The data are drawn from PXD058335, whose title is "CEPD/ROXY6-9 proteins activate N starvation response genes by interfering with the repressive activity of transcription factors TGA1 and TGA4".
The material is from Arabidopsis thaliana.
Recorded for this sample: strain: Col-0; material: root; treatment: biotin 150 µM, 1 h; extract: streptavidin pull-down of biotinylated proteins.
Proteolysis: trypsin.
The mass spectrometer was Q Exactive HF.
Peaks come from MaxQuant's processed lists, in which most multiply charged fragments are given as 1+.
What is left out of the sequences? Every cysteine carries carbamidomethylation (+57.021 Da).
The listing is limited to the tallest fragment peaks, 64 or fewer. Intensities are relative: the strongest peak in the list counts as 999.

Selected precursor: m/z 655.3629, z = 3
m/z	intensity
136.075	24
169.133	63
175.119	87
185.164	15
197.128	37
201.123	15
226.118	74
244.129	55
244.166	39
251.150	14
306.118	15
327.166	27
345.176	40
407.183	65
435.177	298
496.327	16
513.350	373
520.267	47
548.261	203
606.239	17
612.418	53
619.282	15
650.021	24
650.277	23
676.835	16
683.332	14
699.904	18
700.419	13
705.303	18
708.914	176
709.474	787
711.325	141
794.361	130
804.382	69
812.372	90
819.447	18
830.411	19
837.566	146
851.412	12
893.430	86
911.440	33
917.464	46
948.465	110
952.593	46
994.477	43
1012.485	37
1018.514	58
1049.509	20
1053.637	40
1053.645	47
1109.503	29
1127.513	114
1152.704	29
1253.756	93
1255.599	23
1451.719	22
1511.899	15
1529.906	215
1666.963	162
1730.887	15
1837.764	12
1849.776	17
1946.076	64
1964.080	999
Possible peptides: {"[Gln->pyro-Glu]-QWHLYTVTDKPVPIKR": "99%"}
Molecular formula: C93H142N24O23 | Theoretical neutral mass: 1963.0680 Da | Mass error: -0.6 ppm | Matched intensity: 87% | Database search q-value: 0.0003 | Neutral mass: 1963.067 Da
Peak labels: p = 1964.080, y6 = 709.474, y4 = 513.350, b3 = 435.177, y13 = 1529.906, b4 = 548.261, y12^2 = 708.914, y14 = 1666.963, y7 = 837.566, b5 = 711.325, b6-18 = 794.361, b9 = 1127.513, y11 = 1253.756, b6 = 812.372, y1 = 175.119, b7-18 = 893.430, a3 = 407.183, PV-28 internal = 169.133, DK internal = 244.129, y5 = 612.418, y9 = 1053.645, a4 = 520.267, y8 = 952.593, b8-18 = 994.477, TDK internal = 345.176, PV internal = 197.128, b8 = 1012.485, b7 = 911.440, b9-18 = 1109.503, y10 = 1152.704, TDK-18 internal = 327.166, immonium Y = 136.075, b10 = 1255.599, b12 = 1451.719, y12-18^2 = 699.904, y4-17 = 496.327, b11^2 = 676.835, y13-18 = 1511.899, TV internal = 201.123, a5 = 683.332, HL internal = 251.150